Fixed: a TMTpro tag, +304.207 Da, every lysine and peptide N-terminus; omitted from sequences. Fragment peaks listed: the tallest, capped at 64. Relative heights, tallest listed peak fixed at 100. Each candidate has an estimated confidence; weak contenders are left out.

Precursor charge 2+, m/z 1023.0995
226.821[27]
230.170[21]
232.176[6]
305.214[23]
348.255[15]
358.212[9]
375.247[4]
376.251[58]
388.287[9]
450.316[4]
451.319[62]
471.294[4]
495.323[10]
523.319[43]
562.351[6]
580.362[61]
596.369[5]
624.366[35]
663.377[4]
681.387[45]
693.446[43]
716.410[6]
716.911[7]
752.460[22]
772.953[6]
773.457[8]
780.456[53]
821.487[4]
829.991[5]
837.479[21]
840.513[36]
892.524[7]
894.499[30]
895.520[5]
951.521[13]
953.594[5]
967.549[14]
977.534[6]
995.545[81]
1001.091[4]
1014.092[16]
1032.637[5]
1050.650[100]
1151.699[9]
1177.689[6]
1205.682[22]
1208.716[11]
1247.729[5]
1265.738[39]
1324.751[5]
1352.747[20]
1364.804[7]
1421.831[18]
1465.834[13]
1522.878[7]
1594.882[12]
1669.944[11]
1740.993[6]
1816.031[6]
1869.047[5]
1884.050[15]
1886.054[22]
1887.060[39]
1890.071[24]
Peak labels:
| m/z | ion |
|---|---|
| 451.32 | y1 |
| 580.36 | y2 |
| 693.45 | y3 |
| 840.51 | y4 |
| 953.59 | y5 |
| 1050.65 | y6 |
| 1151.70 | y7 |
| 1208.72 | y8 |
| 1265.74 | y9 |
| 1364.80 | y10 |
| 1421.83 | y11 |
| 1522.88 | y12 |
| 1669.94 | y13 |
| 376.25 | b1 |
| 523.32 | b2 |
| 624.37 | b3 |
| 681.39 | b4 |
| 780.46 | b5 |
| 837.48 | b6 |
| 894.50 | b7 |
| 995.55 | b8 |
| 1205.68 | b10 |
| 1352.75 | b11 |
| 1465.83 | b12 |
| 1594.88 | b13 |
| 562.35 | y2-18 |
| 1032.64 | y6-18 |
| 1247.73 | y9-18 |
| 663.38 | b4-18 |
| 977.53 | b8-18 |
| 348.26 | a1 |
| 495.32 | a2 |
| 596.37 | a3 |
| 752.46 | a5 |
| 967.55 | a8 |
| 1177.69 | a10 |
| 1324.75 | a11 |
| 1014.09 | p-18^2 |
| 358.21 | PLF internal |
| 471.29 | PLFI internal |
| 305.21 | tag ion |
Candidate: AFTGVGGTPLFIEK (very strong, 99%)
Chemical formula: C84[13C]14H155N17[15N]4O25 | Calculated monoisotopic mass: 2044.1854 Da | Precursor mass error: -0.5 ppm | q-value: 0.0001 | Order not shown by the fragments: none

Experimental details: The protein sample was treated with trypsin for digestion. The instrument used was Orbitrap Fusion Lumos.